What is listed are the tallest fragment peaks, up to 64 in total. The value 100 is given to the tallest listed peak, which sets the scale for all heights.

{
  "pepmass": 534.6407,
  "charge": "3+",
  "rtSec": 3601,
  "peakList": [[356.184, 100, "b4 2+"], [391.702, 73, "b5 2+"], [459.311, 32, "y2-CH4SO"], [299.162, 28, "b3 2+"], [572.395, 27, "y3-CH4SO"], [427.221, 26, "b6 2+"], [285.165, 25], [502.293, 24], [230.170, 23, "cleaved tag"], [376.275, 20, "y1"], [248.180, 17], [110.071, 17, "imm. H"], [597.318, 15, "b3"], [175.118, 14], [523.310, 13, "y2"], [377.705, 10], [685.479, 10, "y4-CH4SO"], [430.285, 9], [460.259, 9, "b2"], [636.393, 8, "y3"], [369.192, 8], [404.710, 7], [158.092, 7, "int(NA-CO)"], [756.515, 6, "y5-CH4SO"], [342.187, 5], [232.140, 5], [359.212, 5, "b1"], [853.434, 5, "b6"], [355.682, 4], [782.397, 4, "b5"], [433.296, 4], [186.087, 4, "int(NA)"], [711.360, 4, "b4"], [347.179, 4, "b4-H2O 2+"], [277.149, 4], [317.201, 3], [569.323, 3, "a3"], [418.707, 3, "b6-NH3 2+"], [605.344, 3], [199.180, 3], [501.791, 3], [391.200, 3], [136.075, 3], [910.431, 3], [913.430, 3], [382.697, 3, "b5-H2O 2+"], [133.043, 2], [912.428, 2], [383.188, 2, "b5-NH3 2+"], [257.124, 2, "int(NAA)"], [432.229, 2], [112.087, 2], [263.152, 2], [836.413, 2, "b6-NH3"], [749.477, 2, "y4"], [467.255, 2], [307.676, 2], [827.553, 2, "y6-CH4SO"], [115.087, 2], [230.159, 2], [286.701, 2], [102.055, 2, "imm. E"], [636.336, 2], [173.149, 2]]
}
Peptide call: (+229.16)-ETHNAAIIM(+15.99)K(+229.16)
How sure: 99%
Molecular formula: C64[13C]8H122N16[15N]2O20S | Mass error: -0.6 ppm | Intensity explained: 71% | Bonds covered: 9 of 9 | From protein: Glia maturation factor beta (Gmfb, Q9CQI3) | Protein positions: 26-35 | Organism: Mus musculus | Neutral mass: 1600.900 Da | Residues the ladder does not order: none

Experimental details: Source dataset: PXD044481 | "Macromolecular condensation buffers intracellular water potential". Sample from Mus musculus. The sample: material: primary lung fibroblasts; tmt channels: control, hypoosmotic, hyperosmotic, low temperature, high temperature (duplicates) mixed in one run. The peptides result from digestion with trypsin. The peptide ions were fragmented by HCD; the mass spectrometer was Q Exactive.